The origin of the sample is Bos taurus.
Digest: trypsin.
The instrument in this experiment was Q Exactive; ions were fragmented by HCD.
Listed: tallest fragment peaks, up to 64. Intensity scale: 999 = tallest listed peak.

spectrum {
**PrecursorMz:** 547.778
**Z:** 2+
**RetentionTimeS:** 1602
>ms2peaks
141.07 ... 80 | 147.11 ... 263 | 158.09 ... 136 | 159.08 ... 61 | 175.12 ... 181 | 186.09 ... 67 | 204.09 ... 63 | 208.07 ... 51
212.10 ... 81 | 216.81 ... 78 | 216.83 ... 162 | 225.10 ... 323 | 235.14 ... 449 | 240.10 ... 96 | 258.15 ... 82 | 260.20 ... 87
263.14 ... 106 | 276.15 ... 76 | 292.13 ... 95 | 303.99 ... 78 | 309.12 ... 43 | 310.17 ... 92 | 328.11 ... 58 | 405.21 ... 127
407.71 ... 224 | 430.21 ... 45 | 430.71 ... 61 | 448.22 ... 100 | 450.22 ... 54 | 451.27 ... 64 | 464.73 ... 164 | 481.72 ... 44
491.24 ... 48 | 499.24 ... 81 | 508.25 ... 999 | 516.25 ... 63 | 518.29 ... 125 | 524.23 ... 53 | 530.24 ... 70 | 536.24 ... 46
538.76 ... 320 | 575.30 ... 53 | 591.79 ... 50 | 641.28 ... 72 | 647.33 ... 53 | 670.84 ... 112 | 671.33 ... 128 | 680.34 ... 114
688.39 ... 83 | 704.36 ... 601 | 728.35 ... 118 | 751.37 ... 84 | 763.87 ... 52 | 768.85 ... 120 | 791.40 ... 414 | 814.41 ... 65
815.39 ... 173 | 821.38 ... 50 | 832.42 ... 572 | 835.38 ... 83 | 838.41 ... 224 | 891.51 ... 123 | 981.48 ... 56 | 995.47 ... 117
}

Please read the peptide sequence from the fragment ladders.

Precursor m/z = 547.778, charge = 2+, neutral mass = 1093.541 Da.

The y ions, taken from the C-terminus, build up from water plus a proton (19.018):
y1 175.12: +156.10 = R
y3 405.21: +230.09 = a gap that fits E + T, or M + V (order open)
y4 518.29: +113.08 = L/I
y5 647.33: +129.04 = E
y6 704.36: +57.03 = G
y7 832.42: +128.06 = Q
y8 995.47: +163.05 = Y
Whole peptide (MH+) minus the last y ion: 99.08 = V

Reading the b ions from the N-terminus, with a proton (1.007) as the start:
b2 263.14: +262.13 = a gap that fits V + Y (order open)
b4 448.22: +185.08 = a gap that fits A + N, or G + Q (order open)
b 791.40: +343.18 = a gap of unknown composition
The last b ion falls 285.14 short of MH+ minus water, which corresponds to a gap that fits E + R, or V + W (order open)

Given the precursor mass, the b ion at 791.40 and the y ion at 405.21 break bonds that are 101.05 apart: T
Given the precursor mass, the b ion at 791.40 and the y ion at 175.12 break bonds that are 129.04 apart: E

Record: peptide VYQGEITER, matched; mass 1093.540 Da, calculated. The mass differences alone cannot distinguish L from I.

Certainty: confident
Peak annotations:
mz,ion
158.09,y1-NH3
175.12,y1
235.14,a2
263.14,b2
405.21,y3
407.71,y7-H2O^2
430.21,b4-H2O
448.22,b4
518.29,y4
647.33,y5
704.36,y6
791.40,b7
814.41,y7-H2O
815.39,y7-NH3
832.42,y7
995.47,y8